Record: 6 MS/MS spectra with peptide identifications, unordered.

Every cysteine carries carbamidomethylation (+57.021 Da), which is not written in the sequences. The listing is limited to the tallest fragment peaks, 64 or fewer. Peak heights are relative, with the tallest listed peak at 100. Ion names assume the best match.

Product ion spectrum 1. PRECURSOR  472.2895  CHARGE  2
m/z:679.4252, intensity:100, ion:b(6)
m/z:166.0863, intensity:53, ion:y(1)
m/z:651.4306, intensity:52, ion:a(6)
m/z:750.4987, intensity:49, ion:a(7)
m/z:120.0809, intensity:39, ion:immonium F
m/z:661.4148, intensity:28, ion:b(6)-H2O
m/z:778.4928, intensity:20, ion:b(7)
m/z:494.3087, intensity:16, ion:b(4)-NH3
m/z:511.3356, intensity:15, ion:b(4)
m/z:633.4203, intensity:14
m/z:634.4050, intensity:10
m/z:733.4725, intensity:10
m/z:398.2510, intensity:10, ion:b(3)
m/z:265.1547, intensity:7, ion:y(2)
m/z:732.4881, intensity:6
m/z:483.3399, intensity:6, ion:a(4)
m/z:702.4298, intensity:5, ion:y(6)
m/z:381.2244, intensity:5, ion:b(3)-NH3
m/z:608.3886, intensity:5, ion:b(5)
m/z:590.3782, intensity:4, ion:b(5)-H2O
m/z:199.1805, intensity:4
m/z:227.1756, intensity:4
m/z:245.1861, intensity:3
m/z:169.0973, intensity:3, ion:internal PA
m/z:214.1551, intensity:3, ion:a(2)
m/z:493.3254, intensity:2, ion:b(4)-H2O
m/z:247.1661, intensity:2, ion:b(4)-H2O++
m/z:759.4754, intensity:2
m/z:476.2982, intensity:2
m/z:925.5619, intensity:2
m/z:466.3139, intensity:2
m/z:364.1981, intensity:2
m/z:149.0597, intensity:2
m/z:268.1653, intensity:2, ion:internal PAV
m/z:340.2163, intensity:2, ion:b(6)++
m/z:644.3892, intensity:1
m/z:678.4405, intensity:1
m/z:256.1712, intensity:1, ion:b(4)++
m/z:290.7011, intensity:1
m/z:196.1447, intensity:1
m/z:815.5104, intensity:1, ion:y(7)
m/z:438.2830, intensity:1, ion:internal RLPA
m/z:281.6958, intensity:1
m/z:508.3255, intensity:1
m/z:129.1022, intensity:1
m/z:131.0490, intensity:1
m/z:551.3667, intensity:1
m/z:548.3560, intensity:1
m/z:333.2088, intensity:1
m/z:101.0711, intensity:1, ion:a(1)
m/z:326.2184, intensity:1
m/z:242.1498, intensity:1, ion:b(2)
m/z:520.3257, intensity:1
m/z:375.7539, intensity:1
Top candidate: QIRLPAVF [confident, 99%]
Formula: C45H74N12O10; Monoisotopic mass: 942.5651 Da; Precursor neutral mass: 942.564 Da; Specificity: one end was not made by the enzyme

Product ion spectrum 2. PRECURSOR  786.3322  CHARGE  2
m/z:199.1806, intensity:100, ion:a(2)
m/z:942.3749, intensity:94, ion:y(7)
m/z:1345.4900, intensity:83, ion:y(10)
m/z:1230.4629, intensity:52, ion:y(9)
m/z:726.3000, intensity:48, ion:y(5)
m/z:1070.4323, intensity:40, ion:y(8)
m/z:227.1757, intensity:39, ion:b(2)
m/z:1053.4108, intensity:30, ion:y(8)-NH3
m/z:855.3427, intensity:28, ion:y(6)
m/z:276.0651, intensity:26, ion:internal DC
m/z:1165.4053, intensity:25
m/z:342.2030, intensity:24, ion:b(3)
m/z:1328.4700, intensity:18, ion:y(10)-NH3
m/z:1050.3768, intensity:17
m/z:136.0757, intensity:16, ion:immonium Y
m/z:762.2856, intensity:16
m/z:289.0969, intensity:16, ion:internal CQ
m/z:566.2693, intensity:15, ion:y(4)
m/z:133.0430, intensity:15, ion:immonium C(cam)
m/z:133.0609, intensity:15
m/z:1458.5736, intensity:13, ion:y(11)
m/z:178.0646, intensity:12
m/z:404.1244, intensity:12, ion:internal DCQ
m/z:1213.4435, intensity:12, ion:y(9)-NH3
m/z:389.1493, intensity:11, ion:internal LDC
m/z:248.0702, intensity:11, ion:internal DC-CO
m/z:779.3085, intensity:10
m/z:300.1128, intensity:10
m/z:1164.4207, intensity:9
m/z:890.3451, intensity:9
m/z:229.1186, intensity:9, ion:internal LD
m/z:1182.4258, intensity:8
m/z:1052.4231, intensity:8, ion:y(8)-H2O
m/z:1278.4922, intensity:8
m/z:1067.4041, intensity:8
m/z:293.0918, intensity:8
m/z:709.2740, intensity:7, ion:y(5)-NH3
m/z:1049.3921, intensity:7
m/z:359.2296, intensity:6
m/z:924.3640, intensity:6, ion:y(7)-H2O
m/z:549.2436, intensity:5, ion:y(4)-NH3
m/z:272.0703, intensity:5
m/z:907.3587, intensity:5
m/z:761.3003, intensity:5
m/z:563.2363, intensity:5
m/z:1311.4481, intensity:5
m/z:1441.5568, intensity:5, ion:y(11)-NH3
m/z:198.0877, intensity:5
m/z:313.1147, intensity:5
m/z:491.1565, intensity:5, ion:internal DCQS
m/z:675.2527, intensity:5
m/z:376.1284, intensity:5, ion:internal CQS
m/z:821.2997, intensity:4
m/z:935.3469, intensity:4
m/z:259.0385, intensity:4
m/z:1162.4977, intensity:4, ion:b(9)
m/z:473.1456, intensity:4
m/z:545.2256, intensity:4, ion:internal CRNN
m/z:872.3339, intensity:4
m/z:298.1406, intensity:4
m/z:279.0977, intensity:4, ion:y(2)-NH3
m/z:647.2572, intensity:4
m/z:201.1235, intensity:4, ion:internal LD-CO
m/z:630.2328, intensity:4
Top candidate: ILDCQSECRNNY [confident, 99%]
Formula: C62H98N20O24S2; Monoisotopic mass: 1570.6504 Da; Precursor neutral mass: 1570.650 Da; Specificity: one end was not made by the enzyme

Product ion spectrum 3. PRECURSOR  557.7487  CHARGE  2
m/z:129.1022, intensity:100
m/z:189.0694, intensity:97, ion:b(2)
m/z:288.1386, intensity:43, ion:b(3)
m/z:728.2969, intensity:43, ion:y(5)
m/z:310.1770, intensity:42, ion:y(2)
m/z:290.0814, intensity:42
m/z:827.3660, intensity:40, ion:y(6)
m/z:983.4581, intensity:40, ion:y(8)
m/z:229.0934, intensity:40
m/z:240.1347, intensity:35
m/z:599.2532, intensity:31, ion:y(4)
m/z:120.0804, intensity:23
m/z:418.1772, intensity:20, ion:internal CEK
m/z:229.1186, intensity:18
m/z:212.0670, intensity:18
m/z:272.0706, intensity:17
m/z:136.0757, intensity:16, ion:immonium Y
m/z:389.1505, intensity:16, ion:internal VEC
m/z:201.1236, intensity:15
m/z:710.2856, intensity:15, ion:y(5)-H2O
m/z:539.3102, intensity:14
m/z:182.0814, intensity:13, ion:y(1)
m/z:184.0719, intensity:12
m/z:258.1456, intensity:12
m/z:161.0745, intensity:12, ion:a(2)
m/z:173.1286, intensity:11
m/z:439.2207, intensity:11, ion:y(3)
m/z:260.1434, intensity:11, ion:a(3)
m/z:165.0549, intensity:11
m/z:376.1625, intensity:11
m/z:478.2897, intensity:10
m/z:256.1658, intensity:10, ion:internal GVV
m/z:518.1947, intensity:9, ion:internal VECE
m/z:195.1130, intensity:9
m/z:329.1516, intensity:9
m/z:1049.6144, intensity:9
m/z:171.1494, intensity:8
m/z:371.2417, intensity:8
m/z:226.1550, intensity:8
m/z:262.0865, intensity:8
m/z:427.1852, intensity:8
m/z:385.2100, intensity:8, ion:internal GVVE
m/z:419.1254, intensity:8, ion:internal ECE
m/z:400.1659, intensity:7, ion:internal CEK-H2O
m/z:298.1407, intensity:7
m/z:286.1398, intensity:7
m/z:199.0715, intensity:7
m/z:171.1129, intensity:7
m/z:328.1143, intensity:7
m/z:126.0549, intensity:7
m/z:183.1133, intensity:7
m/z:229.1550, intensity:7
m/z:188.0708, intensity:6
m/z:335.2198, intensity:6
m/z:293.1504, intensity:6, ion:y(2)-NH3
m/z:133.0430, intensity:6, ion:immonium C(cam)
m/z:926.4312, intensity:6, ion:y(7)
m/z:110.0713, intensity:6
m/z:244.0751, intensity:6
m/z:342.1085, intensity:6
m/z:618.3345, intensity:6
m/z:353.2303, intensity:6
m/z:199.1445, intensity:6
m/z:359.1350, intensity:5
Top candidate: MGVVECEKY [confident, 99%]
Formula: C47H75N11O16S2; Monoisotopic mass: 1113.4835 Da; Precursor neutral mass: 1113.483 Da; Specificity: one end was not made by the enzyme

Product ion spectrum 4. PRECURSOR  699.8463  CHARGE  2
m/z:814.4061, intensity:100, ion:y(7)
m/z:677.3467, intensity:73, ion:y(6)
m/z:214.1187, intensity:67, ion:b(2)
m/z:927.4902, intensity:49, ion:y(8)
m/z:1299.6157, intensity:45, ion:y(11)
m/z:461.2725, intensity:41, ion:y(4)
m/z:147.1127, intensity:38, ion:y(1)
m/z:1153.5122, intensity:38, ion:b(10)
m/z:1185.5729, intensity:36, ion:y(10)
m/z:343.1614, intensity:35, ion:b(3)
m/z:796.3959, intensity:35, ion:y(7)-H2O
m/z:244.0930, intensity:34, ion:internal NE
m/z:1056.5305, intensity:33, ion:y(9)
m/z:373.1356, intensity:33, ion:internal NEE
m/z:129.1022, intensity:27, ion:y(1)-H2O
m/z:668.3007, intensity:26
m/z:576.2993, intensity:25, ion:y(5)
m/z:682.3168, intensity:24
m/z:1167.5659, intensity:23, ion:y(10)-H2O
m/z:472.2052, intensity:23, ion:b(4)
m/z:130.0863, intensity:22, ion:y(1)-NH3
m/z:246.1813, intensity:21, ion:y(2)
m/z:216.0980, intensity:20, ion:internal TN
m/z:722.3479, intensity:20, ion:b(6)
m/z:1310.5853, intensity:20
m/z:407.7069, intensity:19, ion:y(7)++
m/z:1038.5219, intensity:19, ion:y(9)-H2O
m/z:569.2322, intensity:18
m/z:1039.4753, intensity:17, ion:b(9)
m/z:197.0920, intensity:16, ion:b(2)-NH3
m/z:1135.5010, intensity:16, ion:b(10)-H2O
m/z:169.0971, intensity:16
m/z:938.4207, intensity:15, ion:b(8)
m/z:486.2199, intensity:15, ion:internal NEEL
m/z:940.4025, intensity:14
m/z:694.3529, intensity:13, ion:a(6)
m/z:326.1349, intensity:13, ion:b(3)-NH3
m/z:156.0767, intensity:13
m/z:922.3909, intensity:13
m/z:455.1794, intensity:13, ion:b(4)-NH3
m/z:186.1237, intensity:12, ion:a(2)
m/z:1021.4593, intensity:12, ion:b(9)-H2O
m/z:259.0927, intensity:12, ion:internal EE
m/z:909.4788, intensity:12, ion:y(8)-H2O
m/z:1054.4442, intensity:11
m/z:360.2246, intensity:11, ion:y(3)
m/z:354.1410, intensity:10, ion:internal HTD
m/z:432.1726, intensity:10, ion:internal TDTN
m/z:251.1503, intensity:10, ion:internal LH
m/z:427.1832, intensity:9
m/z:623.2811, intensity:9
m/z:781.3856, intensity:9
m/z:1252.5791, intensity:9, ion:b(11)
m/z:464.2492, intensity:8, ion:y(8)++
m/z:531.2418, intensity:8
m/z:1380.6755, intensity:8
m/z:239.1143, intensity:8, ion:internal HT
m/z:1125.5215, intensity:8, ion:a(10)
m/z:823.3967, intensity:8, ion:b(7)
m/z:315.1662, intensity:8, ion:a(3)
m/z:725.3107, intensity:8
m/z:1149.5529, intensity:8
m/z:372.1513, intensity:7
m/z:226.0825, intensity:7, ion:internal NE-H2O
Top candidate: VNEELHTDTNVK [confident, 99%]
Formula: C58H95N17O23; Monoisotopic mass: 1397.6787 Da; Precursor neutral mass: 1397.678 Da; Specificity: one end was not made by the enzyme

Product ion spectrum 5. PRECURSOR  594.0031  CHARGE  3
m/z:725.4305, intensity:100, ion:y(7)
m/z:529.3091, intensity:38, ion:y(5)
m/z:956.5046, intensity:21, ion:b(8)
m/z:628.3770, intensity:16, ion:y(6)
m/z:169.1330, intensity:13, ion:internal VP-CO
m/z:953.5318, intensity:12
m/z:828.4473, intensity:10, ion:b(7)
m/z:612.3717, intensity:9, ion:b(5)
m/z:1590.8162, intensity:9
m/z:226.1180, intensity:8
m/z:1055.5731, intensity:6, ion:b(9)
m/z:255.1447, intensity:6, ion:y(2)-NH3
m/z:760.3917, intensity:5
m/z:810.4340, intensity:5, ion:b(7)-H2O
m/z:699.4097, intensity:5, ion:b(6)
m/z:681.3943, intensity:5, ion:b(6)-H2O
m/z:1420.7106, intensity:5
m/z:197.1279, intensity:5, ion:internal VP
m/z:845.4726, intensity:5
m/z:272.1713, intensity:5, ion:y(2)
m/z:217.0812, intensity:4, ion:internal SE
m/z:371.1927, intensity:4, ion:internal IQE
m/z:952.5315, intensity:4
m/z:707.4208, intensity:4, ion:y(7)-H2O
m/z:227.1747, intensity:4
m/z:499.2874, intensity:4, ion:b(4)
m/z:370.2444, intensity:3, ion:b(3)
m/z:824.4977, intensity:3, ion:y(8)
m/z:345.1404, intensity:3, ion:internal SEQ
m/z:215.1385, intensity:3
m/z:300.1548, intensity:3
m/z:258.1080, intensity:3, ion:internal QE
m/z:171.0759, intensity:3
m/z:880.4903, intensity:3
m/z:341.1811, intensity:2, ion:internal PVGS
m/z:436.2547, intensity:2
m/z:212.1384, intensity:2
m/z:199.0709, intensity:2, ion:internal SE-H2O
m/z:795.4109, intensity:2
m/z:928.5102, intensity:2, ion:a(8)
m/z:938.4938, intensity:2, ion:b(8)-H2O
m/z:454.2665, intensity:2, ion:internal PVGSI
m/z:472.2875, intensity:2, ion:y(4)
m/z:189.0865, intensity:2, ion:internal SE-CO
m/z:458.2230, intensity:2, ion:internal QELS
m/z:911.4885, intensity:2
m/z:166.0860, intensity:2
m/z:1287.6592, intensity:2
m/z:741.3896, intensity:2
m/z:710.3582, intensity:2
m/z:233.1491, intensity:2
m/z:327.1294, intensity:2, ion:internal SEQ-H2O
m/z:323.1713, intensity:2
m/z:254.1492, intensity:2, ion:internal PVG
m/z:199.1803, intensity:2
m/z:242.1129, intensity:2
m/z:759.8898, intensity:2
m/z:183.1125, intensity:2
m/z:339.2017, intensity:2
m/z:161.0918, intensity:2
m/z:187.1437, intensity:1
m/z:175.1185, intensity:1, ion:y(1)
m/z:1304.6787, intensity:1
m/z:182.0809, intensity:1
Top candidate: KIQELSEQVPVGSIPR [confident, 99%]
Formula: C78H134N22O25; Monoisotopic mass: 1778.9890 Da; Precursor neutral mass: 1778.987 Da; Specificity: one end was not made by the enzyme

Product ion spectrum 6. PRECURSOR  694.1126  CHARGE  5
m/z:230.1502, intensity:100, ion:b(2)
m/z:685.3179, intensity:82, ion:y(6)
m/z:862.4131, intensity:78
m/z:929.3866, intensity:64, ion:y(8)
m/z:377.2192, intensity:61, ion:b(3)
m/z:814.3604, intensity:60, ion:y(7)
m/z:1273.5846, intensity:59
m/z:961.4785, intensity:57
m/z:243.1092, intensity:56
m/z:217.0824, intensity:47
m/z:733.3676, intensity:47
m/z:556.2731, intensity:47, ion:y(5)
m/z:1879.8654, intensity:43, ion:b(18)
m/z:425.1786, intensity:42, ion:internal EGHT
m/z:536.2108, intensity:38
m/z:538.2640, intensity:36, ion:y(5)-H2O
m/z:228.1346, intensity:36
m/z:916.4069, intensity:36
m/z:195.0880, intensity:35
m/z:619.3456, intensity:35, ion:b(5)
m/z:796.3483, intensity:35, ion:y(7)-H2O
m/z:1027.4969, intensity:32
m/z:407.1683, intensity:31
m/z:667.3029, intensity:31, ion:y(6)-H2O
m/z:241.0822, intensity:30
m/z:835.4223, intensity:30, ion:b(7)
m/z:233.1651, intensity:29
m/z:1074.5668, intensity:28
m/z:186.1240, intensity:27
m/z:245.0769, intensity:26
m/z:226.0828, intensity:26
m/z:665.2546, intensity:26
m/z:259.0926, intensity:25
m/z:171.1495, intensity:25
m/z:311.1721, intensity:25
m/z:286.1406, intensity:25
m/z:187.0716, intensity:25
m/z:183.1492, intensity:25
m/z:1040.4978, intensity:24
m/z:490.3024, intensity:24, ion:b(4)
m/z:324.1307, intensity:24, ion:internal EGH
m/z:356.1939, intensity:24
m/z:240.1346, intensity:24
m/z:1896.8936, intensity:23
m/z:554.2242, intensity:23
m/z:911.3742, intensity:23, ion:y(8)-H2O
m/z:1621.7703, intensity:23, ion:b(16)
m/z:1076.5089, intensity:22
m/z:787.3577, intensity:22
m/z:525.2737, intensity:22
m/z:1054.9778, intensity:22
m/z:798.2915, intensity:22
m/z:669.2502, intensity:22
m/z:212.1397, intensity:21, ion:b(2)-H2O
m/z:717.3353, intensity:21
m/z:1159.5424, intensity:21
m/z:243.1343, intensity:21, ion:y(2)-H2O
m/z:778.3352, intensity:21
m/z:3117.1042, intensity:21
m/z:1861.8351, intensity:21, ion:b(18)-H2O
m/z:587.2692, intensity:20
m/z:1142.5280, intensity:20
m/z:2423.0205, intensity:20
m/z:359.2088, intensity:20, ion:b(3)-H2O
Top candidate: TKFLETN(deam)GKEGAGASEEEKAEEEADEEGHTEL via the M+1 peak [probable, 90%]
Formula: C143H221N37O63; Monoisotopic mass: 3464.5227 Da; Precursor neutral mass: 3465.527 Da (M+1 peak)

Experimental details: The sample was obtained from Caenorhabditis elegans. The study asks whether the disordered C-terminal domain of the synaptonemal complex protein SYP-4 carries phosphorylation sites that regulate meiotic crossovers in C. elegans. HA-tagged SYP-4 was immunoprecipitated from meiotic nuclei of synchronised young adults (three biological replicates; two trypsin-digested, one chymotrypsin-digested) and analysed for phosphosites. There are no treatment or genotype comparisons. The protein sample was treated with chymotrypsin for digestion.